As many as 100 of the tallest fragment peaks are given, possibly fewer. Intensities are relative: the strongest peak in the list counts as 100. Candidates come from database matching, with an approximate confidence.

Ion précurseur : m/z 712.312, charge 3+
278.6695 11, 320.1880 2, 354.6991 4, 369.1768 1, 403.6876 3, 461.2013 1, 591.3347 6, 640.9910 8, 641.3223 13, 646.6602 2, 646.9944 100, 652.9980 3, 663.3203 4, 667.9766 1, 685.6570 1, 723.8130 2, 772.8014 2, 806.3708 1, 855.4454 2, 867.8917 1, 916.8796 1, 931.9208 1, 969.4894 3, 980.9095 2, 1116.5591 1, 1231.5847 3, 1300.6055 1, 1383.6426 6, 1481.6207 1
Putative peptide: [TMT6plex]-VFDTYNFDS[Phospho]T[Phospho]PRQR (99%)
Formula: C85[13C]4H134N23[15N]O33P2; Monoisotopic mass: 2133.9125 Da; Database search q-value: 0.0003; Source protein: Protein phosphatase PPM11, putative (PF3D7_1208900, Q8I5V9); Order not fixed by the main ion series: V1-D3, T4-Y5, P11-R12
Fragment matches:
m/z 278.6695: y4²⁺
m/z 320.1880: y5-H3PO4²⁺
m/z 369.1768: y5²⁺
m/z 403.6876: y6-H3PO4²⁺
m/z 461.2013: y7-H3PO4²⁺
m/z 591.3347: b3
m/z 723.8130: y11-H3PO4²⁺
m/z 772.8014: y11²⁺
m/z 806.3708: y6-H3PO4
m/z 855.4454: b5
m/z 867.8917: b12-H3PO4²⁺
m/z 916.8796: b12²⁺
m/z 931.9208: b13-H3PO4²⁺
m/z 969.4894: b6
m/z 980.9095: b13²⁺
m/z 1116.5591: b7
m/z 1231.5847: b8
m/z 1300.6055: b9-H3PO4
m/z 1481.6207: b10-H3PO4

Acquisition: The biological material was derived from Plasmodium falciparum 3D7. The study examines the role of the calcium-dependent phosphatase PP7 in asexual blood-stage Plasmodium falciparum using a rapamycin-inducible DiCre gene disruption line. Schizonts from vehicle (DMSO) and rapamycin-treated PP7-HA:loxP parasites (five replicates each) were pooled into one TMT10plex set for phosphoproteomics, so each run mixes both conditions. Sample conditions: strain: 3D7 DiCre PP7-HA:loxP; material: schizonts (saponin-lysed parasite pellet); medium: RPMI 1640 with Albumax II in human erythrocytes; extract: SMOAC phosphopeptide enrichment, basic reversed-phase fractionation; tmt channels: vehicle (DMSO) vs rapamycin-induced PP7 disruption, 5 each; fraction: fraction 4. Proteins were subjected to digestion with trypsin. Which instrument and fragmentation? Orbitrap Eclipse and CID.